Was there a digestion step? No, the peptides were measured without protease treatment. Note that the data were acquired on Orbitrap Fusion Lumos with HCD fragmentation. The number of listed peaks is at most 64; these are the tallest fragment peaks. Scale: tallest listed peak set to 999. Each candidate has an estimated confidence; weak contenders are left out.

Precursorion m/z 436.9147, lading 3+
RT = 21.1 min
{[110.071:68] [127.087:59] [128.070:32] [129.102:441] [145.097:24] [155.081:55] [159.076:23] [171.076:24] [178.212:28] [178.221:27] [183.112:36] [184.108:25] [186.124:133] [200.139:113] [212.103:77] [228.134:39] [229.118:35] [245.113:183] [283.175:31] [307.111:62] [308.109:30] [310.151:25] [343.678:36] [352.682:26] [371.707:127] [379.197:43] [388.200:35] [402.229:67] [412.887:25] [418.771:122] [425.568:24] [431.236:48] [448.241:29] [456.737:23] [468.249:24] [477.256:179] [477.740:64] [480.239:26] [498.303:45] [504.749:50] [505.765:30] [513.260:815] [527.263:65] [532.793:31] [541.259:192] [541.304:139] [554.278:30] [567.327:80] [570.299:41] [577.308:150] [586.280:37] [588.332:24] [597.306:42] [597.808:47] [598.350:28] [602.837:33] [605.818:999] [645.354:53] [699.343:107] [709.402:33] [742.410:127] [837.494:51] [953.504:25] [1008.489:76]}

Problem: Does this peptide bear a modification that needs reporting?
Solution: No, none to report.

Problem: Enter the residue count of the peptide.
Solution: Residue count: 12.

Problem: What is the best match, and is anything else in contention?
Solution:
1. NLKPNPGSKKPE	confident

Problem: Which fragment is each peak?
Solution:
m/z 245.113: y2
m/z 588.332: y5
m/z 645.354: y6
m/z 742.410: y7
m/z 371.707: y7++
m/z 953.504: y9
m/z 477.256: y9++
m/z 541.304: y10++
m/z 228.134: b2
m/z 567.327: b5
m/z 468.249: y9-H2O++
m/z 532.793: y10-NH3++
m/z 200.139: a2
m/z 431.236: parent-NH3+++
m/z 498.303: internal-PGSKK

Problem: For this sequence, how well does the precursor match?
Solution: Referenced to the computed m/z of 436.9139, the error is +1.9 ppm.